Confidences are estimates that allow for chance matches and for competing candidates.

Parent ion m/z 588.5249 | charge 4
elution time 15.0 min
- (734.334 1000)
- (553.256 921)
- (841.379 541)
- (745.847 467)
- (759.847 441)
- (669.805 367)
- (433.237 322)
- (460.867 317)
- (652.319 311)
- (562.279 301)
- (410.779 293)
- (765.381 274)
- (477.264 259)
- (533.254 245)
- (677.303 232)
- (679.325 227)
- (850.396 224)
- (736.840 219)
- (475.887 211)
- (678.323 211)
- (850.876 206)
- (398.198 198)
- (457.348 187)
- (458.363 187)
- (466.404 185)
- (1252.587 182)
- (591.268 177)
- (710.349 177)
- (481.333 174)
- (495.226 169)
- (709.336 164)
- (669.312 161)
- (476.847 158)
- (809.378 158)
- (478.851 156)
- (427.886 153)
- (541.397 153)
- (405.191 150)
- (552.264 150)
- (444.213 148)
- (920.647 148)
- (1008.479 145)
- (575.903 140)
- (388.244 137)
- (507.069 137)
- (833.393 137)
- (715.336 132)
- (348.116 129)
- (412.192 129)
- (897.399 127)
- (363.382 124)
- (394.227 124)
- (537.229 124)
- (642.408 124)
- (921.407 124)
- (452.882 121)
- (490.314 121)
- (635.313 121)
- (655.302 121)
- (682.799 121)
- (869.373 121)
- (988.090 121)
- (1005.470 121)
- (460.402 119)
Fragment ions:
  433.237 y4
  562.279 y5
  677.303 y6
  734.334 y7
  833.393 y8
  850.396 y16(2+)
  553.256 b5
  652.319 b6
  709.336 b7
  897.399 b9
  678.323 b13(2+)
  759.847 b14(2+)
  809.378 b15(2+)
  533.254 y10-18(2+)
  655.302 y12-17(2+)
  841.379 y16-18(2+)
  405.191 b4-17
  669.312 b13-18(2+)
  669.805 b13-17(2+)
Sequences that fit:
1. HQGVMVGMGQKDSYVGDEAQSK (confidence 0.90)
Formula: C97H155N29O35S2; Calculated mass: 2350.0682 Da; Precursor mass error: +1.0 ppm; Explained intensity: 44%; Precursor neutral mass: 2350.070 Da

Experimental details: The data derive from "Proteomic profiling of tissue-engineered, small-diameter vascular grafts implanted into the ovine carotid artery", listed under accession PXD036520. organism=Ovis aries. Proteolysis: trypsin. The instrument in this experiment was timsTOF Pro.